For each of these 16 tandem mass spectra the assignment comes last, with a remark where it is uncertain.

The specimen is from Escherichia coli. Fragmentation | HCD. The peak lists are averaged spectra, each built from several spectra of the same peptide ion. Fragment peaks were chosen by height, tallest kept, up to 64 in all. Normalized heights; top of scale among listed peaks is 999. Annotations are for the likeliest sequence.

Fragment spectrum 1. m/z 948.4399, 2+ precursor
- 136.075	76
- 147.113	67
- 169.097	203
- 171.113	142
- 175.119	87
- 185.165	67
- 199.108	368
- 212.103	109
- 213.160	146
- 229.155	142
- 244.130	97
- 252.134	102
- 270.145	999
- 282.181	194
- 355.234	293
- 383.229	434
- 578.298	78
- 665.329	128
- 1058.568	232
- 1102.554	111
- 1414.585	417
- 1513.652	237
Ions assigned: y1 at 147.11, y5 at 578.30, y6 at 665.33, y13 at 1414.59, y14 at 1513.65, b2 at 199.11, b3 at 270.15, b4 at 383.23, b3-H2O at 252.13, a2 at 171.11, a4 at 355.23, int PA at 169.10, int IV-CO at 185.17, int IV at 213.16, int PAI at 282.18
Best candidate: TPAIVSTDADEMSTQMAK
Assignment confidence: 90%
Modified residues: none; Chemical formula: C77H130N20O31S2; Organism: Escherichia coli

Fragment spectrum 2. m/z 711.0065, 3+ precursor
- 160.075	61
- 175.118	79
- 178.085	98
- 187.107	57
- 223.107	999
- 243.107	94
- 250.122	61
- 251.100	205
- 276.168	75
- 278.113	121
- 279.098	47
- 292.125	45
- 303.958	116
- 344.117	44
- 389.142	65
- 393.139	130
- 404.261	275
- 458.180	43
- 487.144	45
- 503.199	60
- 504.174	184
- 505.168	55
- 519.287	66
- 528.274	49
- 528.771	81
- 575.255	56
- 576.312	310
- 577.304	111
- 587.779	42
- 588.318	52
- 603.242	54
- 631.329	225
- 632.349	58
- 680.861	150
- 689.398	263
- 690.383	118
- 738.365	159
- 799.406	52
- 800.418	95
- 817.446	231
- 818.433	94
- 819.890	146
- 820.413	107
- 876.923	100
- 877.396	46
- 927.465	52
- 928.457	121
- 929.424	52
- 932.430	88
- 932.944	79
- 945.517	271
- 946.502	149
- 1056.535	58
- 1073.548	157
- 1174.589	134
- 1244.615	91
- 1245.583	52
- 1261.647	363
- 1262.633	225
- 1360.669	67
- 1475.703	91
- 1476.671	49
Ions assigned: y1 at 175.12, y2 at 276.17, y3 at 404.26, y4 at 519.29, y5 at 576.31, y6 at 689.40, y7 at 817.45, y8 at 945.52, y9 at 1073.55, y10 at 1174.59, y11 at 1261.65, y11 2+ at 631.33, y12 at 1360.67, y12 2+ at 680.86, y13 at 1475.70, y13 2+ at 738.37, y14 2+ at 819.89, y15 2+ at 876.92, b2 at 251.10, b16 2+ at 928.46, y7-NH3 at 800.42, y8-H2O at 927.47, y9-NH3 at 1056.54, y9-H2O 2+ at 528.27, y9-NH3 2+ at 528.77, y11-NH3 at 1244.62, y16-NH3 2+ at 932.43, a2 at 223.11, int VS at 187.11, int QN at 243.11, int NY-CO at 250.12, int NY at 278.11, int YD at 279.10, int YQ at 292.13, int NYD at 393.14, y16-NH3 2+ isotope at 932.94, y11 isotope at 1262.63
Best candidate: SYQNYDVSTQQQLGDKTR
Assignment confidence: 99%
Modified residues: none; Chemical formula: C89H139N27O34; Organism: Escherichia coli

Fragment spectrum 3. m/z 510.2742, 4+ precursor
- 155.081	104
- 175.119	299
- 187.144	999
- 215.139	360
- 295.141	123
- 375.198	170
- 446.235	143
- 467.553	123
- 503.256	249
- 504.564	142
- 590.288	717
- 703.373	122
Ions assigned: y1 at 175.12, y3 at 375.20, y4 at 446.24, y5 at 503.26, y6 at 590.29, y7 at 703.37, b2 at 215.14, a2 at 187.14
Best candidate: TIEAGMILHQQLLSGAAER
Assignment confidence: 90%
Modified residues: none; Chemical formula: C87H148N26O28S; Organism: Escherichia coli

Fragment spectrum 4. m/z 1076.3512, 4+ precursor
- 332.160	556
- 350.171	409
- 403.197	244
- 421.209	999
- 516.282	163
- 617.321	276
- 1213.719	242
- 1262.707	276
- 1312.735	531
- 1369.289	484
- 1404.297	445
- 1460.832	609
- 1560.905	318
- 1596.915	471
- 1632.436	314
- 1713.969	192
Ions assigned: y12 at 1213.72, y23 2+ at 1262.71, y26 2+ at 1404.30, y27 2+ at 1460.83, y29 2+ at 1560.91, b3 at 350.17, b4 at 421.21, b3-H2O at 332.16, b4-H2O at 403.20, b5-H2O at 516.28, b6-H2O at 617.32
Best candidate: TTFAITLEYAASIIALVAIFKSFFGHYLGTLEGLNGLVLK
Assignment confidence: 60%

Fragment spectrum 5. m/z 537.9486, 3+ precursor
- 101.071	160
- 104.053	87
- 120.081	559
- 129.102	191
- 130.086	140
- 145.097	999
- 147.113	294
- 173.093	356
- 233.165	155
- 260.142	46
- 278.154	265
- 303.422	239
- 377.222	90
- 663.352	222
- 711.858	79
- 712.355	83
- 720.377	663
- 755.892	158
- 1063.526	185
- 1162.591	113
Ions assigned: y1 at 147.11, y2 at 278.15, y3 at 377.22, y11 2+ at 663.35, y12 2+ at 720.38, y13 2+ at 755.89, b2 at 173.09, y1-H2O at 129.10, y1-NH3 at 130.09, y2-H2O at 260.14, y12-NH3 2+ at 711.86, a2 at 145.10, Imm-M at 104.05, Imm-F at 120.08, y12-NH3 2+ isotope at 712.36
Best candidate: TANGNVVRFFEVMK
Assignment confidence: 90%
Modified residues: none; Chemical formula: C72H114N20O20S; Organism: Escherichia coli

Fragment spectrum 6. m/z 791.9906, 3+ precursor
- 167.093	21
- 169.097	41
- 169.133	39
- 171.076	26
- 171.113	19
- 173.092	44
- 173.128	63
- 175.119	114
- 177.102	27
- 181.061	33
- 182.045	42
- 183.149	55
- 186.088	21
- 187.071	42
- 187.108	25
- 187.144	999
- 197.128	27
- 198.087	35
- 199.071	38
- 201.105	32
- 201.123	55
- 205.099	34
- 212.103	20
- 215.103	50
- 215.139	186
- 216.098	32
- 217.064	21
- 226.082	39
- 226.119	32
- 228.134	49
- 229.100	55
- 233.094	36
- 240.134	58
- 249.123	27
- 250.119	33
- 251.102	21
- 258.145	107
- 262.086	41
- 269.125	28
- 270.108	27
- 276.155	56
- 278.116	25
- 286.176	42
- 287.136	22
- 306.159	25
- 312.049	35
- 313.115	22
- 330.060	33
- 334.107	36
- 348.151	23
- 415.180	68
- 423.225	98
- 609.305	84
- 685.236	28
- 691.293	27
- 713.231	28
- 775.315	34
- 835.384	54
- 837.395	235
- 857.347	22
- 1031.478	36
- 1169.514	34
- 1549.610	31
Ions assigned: y2 at 276.16, y3 at 423.23, y4 at 609.31, y6 at 837.40, y8 at 1031.48, y12 at 1549.61, y12 2+ at 775.32, b2 at 215.14, b3 at 286.18, y2-H2O at 258.15, b2-H2O at 197.13, a2 at 187.14, int QG at 186.09, int AD at 187.07, int PM-CO at 201.11, int PM at 229.10, int NY-CO at 250.12, int M(+15.99)N at 262.09, int NY at 278.12, int ADM(+15.99) at 334.11, int PMW at 415.18, int PMWFE at 691.29
Best candidate: TIADM(+15.99)NYDDC(+57.02)QGHPMWFEK
Assignment confidence: 90%
Modified residues: oxidation on M5 and carbamidomethylation on C10; Chemical formula: C102H144N26O34S3; Organism: Escherichia coli

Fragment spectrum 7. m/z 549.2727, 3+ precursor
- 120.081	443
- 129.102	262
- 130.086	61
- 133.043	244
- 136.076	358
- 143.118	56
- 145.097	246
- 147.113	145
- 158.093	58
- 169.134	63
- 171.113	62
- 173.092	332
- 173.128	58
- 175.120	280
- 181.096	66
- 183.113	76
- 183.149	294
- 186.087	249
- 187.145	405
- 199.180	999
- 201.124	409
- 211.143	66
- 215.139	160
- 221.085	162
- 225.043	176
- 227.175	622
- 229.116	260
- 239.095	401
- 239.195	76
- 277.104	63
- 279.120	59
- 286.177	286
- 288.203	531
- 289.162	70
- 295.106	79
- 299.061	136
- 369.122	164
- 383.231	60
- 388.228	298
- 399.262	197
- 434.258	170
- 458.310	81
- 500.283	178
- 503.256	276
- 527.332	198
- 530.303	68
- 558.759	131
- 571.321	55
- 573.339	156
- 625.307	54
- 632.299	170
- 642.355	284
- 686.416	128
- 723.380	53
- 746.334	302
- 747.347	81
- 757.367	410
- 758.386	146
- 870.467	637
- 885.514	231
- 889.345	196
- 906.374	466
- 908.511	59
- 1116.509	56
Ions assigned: y1 at 175.12, y2 at 289.16, y3 at 388.23, y4 at 503.26, y5 at 632.30, y6 at 746.33, y7 at 906.37, y9 at 1116.51, y9 2+ at 558.76, b2 at 173.09, b3 at 286.18, b4 at 399.26, b5 at 530.30, y1-NH3 at 158.09, y7-NH3 at 889.35, a2 at 145.10, Imm-C(cam) at 133.04, y6 isotope at 747.35
Best candidate: TALIMPIC(+57.02)NEDVNR
Assignment confidence: 99%
Modified residues: carbamidomethylation on C8; Chemical formula: C68H116N20O23S2; Organism: Escherichia coli

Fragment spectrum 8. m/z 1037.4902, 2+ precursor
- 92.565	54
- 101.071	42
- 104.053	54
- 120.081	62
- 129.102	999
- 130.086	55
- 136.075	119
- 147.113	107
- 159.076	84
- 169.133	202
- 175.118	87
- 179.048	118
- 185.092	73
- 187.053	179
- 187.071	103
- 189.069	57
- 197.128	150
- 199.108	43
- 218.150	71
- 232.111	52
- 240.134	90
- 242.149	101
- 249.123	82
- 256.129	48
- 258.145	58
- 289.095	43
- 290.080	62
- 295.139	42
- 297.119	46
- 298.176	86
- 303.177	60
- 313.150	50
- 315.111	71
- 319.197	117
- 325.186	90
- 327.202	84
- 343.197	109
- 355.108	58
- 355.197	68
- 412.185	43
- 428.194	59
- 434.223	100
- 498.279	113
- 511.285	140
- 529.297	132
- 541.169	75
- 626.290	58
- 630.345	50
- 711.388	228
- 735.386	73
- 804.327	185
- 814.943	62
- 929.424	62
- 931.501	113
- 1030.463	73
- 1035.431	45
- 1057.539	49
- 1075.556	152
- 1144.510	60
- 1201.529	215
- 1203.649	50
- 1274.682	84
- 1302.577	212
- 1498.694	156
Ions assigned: y1 at 179.05, y8 at 804.33, y10 at 1035.43, b2 at 159.08, b5 at 529.30, b6 at 630.35, y2-H2O at 289.10, y2-NH3 at 290.08, b5-H2O at 511.29, Imm-Q at 101.07, Imm-F at 120.08, Imm-Y at 136.08
Best candidate: TGIKETFYVCKPSQGAGQC(+57.02)
Assignment confidence: 90%
Modified residues: carbamidomethylation on C19; Chemical formula: C89H140N24O29S2; Organism: Escherichia coli

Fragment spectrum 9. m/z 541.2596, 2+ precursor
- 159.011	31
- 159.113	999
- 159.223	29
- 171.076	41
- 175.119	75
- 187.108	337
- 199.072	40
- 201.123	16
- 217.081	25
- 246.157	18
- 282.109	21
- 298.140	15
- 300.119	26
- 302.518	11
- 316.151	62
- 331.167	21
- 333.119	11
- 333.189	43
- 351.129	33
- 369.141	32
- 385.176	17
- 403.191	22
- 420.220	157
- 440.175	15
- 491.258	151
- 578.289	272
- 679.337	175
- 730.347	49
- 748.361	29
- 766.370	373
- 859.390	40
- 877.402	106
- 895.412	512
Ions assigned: y1 at 175.12, y2 at 246.16, y3 at 333.19, y4 at 420.22, y5 at 491.26, y6 at 578.29, y7 at 679.34, y8 at 766.37, y9 at 895.41, b2 at 187.11, b3 at 316.15, y7-H2O 2+ at 331.17, y8-H2O at 748.36, y9-H2O at 877.40, b3-H2O at 298.14, b4-H2O at 385.18, a2 at 159.11, int ES-H2O at 199.07, int ES at 217.08
Best candidate: SVESTSASSAR
Assignment confidence: 99%
Modified residues: none; Chemical formula: C41H72N14O20; Organism: Escherichia coli

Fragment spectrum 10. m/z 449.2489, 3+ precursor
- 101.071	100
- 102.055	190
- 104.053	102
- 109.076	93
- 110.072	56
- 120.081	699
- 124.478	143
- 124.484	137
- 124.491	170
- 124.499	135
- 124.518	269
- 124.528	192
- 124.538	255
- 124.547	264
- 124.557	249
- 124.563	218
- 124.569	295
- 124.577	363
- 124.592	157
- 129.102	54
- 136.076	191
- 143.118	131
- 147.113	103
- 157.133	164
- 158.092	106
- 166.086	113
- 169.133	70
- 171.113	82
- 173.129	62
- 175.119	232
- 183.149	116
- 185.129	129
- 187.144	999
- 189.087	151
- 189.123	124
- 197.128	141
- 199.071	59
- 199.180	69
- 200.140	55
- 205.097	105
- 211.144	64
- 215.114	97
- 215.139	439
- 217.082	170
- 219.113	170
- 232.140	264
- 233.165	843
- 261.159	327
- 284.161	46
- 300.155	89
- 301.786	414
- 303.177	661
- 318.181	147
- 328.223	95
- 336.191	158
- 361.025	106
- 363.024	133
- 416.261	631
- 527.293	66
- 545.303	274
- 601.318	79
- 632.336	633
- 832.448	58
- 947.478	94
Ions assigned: y1 at 175.12, y2 at 232.14, y3 at 303.18, y4 at 416.26, y5 at 545.30, y6 at 632.34, y8 at 832.45, y9 at 947.48, b2 at 215.14, b3 at 328.22, b6 at 601.32, y1-NH3 at 158.09, y2-NH3 at 215.11, y5-H2O at 527.29, b2-H2O at 197.13, a2 at 187.14, int LAD at 300.16, Imm-E at 102.06
Best candidate: TLLADSLSELAGR
Assignment confidence: 99%
Modified residues: none; Chemical formula: C57H100N16O21; Organism: Escherichia coli

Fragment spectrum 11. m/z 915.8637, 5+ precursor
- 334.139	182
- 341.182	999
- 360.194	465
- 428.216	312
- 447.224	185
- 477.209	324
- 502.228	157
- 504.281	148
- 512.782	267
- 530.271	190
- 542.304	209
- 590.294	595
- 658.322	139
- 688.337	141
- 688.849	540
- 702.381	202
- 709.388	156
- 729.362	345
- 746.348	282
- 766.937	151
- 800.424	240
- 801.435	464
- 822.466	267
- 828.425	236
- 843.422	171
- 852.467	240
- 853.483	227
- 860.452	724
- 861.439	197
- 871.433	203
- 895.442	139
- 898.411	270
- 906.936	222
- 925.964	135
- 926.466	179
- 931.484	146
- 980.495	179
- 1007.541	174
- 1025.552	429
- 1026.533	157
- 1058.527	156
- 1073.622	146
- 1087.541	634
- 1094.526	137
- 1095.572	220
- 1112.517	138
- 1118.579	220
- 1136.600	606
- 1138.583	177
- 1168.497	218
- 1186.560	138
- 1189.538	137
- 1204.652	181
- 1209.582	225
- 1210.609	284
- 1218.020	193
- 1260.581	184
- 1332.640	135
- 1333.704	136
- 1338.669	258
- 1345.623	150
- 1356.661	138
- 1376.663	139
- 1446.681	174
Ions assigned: y5 at 530.27, y6 at 658.32, y7 at 729.36, y8 at 828.43, y10 2+ at 512.78, y11 at 1095.57, y12 at 1210.61, y14 at 1338.67, y18 2+ at 860.45, y19 2+ at 925.96, b7 at 709.39, b8 at 822.47, b10 at 1007.54, b11 at 1136.60, y3-H2O at 341.18, y10-NH3 2+ at 504.28, b11-H2O at 1118.58, int INAE at 428.22, y19 2+ isotope at 926.47
Best candidate: TPATQPLINAEPAVAAQAEQN(+0.98)PQVGQVMPGVQGADAPVVAQNGPSR
Assignment confidence: 85%
Modified residues: deamidation on N21; Chemical formula: C195H316N58O67S

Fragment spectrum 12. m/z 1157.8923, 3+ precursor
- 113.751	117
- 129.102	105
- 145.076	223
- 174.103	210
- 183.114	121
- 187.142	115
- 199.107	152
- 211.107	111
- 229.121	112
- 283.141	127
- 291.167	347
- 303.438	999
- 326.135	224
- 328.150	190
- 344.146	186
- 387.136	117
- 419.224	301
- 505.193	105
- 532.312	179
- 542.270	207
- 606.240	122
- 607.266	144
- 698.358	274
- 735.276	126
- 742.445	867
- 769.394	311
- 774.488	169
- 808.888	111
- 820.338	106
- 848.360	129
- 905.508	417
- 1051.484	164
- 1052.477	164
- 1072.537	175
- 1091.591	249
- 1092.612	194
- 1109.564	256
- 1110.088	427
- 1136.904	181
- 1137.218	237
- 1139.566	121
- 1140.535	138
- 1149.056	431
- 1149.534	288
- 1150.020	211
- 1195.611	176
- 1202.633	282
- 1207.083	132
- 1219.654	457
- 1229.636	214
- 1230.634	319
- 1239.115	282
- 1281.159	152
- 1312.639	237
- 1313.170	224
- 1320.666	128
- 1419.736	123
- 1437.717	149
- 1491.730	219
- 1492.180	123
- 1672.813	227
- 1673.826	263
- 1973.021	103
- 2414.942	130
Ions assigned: y7 at 774.49, y13 at 1320.67, y21 2+ at 1109.56, y23 2+ at 1195.61, y24 2+ at 1239.12, y25 2+ at 1312.64, b2 at 199.11, b3 at 328.15, b5 at 606.24, b6 at 735.28, b7 at 848.36, y1-H2O at 129.10, y24-NH3 2+ at 1230.63
Best candidate: TPEYDELFSGDPIWATESIGGM(+15.99)GLDGRTLVTK
Assignment confidence: 90%
Modified residues: oxidation on M22; Chemical formula: C153H235N37O53S; Organism: Escherichia coli

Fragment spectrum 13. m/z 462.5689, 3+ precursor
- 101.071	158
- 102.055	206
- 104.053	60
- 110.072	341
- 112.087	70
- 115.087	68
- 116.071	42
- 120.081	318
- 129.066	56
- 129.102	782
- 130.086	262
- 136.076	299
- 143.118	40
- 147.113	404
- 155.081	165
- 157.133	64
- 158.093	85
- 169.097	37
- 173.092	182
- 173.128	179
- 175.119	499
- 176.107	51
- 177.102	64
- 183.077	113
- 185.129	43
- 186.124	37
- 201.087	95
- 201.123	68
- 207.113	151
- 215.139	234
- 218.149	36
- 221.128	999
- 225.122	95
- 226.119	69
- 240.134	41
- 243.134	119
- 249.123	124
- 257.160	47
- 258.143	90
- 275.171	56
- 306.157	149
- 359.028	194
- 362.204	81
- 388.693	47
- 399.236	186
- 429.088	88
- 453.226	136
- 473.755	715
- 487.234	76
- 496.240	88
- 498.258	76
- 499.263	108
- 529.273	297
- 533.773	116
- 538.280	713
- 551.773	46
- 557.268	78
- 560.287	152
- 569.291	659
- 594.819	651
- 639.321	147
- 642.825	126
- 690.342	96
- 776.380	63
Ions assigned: y1 at 147.11, y2 at 275.17, y3 at 362.20, y4 at 499.26, y8 2+ at 498.26, y9 2+ at 533.77, y10 2+ at 569.29, y11 2+ at 642.83, b2 at 249.12, y1-H2O at 129.10, y1-NH3 at 130.09, y2-H2O at 257.16, y2-NH3 at 258.14, y3-NH3 2+ at 173.09, y10-H2O 2+ at 560.29, a2 at 221.13, Imm-Q at 101.07, Imm-H at 110.07, Imm-R-NH3 at 112.09, Imm-F at 120.08
Best candidate: TFAARPQDHSQK
Assignment confidence: 99%
Modified residues: none; Chemical formula: C59H92N20O19; Organism: Escherichia coli

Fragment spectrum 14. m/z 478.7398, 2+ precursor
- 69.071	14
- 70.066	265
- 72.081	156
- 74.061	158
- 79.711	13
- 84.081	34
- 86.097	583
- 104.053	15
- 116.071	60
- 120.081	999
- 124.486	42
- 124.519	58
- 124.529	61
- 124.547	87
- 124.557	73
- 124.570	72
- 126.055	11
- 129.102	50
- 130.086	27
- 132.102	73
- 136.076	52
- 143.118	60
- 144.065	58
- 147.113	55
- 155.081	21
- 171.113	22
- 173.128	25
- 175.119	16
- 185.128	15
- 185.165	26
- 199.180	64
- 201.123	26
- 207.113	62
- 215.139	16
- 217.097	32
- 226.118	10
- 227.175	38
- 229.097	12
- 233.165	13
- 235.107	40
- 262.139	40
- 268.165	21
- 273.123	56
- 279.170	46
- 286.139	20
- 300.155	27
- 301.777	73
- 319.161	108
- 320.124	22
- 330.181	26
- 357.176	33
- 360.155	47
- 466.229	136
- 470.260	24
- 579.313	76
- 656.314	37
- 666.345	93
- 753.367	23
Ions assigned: y1 at 147.11, y2 at 262.14, y3 at 319.16, y4 at 466.23, y5 at 579.31, y6 at 666.35, b1 at 144.07, y1-H2O at 129.10, y1-NH3 at 130.09, b2-H2O at 273.12, b3-H2O at 360.16, a1 at 116.07, int SL-CO at 173.13, int SL at 201.12, int FS-CO at 207.11, int FS-H2O at 217.10, int FS at 235.11, int FGD at 320.12, Imm-T at 74.06, Imm-K-NH3 at 84.08, Imm-L/I at 86.10, Imm-F at 120.08
Best candidate: (+42.01)-TFSLFGDK
Assignment confidence: 99%
Modified residues: acetylation on the N-terminus; Chemical formula: C45H65N9O14; Organism: Escherichia coli

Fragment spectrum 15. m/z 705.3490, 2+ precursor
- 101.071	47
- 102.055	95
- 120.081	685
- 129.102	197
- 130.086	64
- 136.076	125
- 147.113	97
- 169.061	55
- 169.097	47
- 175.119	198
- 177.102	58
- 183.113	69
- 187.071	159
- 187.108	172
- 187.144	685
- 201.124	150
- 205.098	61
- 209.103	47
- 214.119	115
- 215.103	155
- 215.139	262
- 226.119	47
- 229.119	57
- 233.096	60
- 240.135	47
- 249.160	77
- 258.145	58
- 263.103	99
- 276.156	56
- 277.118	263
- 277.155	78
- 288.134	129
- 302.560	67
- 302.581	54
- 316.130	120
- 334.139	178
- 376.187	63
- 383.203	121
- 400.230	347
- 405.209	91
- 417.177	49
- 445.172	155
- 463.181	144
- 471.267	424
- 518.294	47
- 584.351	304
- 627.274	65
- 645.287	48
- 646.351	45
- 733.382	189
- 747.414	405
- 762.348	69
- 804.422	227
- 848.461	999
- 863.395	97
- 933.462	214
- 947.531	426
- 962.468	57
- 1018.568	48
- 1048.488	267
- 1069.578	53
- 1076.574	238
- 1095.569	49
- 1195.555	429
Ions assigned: y1 at 175.12, y3 at 405.21, y4 at 518.29, y5 at 646.35, y6 at 733.38, y7 at 804.42, y8 at 933.46, y9 at 1048.49, y10 at 1195.56, b2 at 215.14, a2 at 187.14, int LFD at 376.19, int FDEA at 463.18, Imm-Q at 101.07, Imm-E at 102.06, Imm-F at 120.08
Best candidate: TLFDEASQITER
Assignment confidence: 99%
Modified residues: none; Chemical formula: C60H96N16O23

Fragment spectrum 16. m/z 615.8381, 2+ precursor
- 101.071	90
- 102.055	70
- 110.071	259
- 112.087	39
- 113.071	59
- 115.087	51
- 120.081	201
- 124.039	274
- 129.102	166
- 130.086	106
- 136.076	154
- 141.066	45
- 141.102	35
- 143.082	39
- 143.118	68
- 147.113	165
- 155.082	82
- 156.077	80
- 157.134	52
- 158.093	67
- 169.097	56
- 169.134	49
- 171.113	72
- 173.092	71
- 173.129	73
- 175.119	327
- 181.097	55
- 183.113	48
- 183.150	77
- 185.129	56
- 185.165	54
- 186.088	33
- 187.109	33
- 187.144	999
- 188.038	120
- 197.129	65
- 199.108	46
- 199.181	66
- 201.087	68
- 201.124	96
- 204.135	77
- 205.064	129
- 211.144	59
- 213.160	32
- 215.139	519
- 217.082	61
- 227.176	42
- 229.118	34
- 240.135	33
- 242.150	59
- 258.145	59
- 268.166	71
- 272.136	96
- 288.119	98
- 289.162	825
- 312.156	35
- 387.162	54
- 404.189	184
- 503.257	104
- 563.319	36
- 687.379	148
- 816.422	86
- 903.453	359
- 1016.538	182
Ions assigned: y1 at 175.12, y2 at 289.16, y3 at 404.19, y4 at 503.26, y6 at 687.38, y7 at 816.42, y8 at 903.45, y9 at 1016.54, b2 at 215.14, y1-NH3 at 158.09, y2-NH3 at 272.14, y3-NH3 at 387.16, b2-H2O at 197.13, a2 at 187.14, int AL-CO at 157.13, int EA-CO at 173.09, int IS-CO at 173.13, int IS-H2O at 183.11, int AL at 185.13, int LV-CO at 185.17, int LI-CO at 199.18, int EA at 201.09, int IS at 201.12, int LV at 213.16, int SE at 217.08, int LI at 227.18, int SEA at 288.12, Imm-E at 102.06, Imm-R-NH3 at 112.09
Best candidate: TLISEALVN(+0.98)NR
Assignment confidence: 98%
Modified residues: deamidation on N9; Chemical formula: C52H91N15O19; Organism: Escherichia coli